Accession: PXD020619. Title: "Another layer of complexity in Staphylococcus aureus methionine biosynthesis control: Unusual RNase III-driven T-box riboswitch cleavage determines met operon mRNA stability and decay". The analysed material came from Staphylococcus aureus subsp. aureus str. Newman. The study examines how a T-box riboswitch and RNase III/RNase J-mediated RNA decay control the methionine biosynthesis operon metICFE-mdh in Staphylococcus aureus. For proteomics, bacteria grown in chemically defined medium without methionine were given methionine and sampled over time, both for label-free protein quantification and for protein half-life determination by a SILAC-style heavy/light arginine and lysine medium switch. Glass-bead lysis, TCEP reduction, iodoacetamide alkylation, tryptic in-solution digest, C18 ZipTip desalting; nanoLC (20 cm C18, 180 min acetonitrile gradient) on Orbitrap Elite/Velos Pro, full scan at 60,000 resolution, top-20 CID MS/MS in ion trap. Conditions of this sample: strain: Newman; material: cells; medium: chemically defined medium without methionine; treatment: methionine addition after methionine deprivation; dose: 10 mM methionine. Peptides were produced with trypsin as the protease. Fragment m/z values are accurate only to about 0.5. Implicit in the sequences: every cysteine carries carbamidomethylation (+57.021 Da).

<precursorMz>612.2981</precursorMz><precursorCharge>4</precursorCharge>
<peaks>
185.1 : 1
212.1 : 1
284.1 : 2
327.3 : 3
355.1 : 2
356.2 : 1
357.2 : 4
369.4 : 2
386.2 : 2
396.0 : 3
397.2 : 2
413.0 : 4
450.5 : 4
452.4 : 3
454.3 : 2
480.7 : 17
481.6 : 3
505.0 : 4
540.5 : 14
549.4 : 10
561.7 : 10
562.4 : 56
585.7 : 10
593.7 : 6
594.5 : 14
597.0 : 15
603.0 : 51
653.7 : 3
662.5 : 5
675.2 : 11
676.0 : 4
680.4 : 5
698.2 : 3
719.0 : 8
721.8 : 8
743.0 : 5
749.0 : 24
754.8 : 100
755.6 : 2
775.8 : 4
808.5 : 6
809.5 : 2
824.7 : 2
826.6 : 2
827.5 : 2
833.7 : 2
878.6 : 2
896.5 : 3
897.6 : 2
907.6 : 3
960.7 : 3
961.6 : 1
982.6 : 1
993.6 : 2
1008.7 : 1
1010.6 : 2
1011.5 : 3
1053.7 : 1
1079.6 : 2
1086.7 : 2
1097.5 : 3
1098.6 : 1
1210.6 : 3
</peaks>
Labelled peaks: y8²⁺ (452.4), y9 (960.7), y9²⁺ (480.7), y10²⁺ (562.4), y11³⁺ (413.0), y12²⁺ (675.2), y13²⁺ (719.0), y15²⁺ (833.7), y18³⁺ (698.2), y19³⁺ (721.8), b4 (355.1), b8 (896.5), b10 (1097.5), b10²⁺ (549.4), b11 (1210.6), b12²⁺ (662.5), b10-H2O²⁺ (540.5), b11-H2O²⁺ (597.0), y20³⁺ or b21³⁺ (754.8), b8 M+1 (897.6), y9 M+1 (961.6), b10 M+1 (1098.6)
Matches:
#1 AIVAHCEDNSLIYGGAMHEGK(+8.01)R(+10.01) (confidence 99%)
Modifications: a heavy SILAC label on K21 and a heavy SILAC label on R22 | Cleavages seen: 10 of 21 | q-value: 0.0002 | Protein's organism: Staphylococcus aureus | Precursor neutral mass: 2445.163 Da | Order taken from the database: A1-V3, H5-E7, G15-R22